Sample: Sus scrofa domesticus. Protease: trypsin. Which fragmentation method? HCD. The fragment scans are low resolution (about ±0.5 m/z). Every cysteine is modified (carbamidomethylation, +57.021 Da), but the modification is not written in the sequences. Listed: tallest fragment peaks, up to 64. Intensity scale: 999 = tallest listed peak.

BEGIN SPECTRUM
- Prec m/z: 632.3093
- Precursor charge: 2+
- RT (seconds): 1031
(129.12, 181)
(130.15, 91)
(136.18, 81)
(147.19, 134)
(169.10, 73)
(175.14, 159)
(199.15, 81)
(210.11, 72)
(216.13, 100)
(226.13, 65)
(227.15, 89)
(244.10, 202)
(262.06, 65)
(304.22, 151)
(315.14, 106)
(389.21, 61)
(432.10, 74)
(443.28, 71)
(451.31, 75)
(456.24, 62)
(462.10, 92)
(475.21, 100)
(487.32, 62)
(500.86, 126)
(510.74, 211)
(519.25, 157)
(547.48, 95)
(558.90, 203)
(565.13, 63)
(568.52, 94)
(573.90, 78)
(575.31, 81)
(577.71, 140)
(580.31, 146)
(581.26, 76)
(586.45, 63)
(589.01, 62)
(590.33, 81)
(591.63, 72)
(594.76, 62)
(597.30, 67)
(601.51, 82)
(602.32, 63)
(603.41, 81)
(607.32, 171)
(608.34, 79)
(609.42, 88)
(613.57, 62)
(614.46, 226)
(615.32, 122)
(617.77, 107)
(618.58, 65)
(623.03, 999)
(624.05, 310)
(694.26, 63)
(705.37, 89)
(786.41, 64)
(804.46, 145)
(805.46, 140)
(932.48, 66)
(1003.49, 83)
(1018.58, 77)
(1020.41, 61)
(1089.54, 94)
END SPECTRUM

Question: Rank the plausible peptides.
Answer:
1. NEAQVDFRER, 0.99

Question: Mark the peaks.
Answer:
y1	175.14
y2	304.22
y4	607.32
y7^2	475.21
y8	1020.41
y8^2	510.74
y9^2	575.31
b2	244.10
b3	315.14
b9	1089.54
y4-17	590.33
y5-17	705.37
y8-17	1003.49
b2-18	226.13
b2-17	227.15
b7-18	786.41
a2	216.13
b7 or y6-17	804.46
parent-18^2	623.03
y4+i	608.34

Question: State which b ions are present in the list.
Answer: b2, b3 and b9.

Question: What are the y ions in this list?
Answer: y1, y2, y4, y7, y8 and y9.

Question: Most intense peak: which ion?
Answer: That peak, m/z 623.03, is parent-18^2: the whole peptide after loss of water.

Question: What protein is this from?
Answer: Syntaxin-3 (STX3, A0A8D0RXP2), residues 135 to 144; the same sequence is also encoded elsewhere (other genes: 5).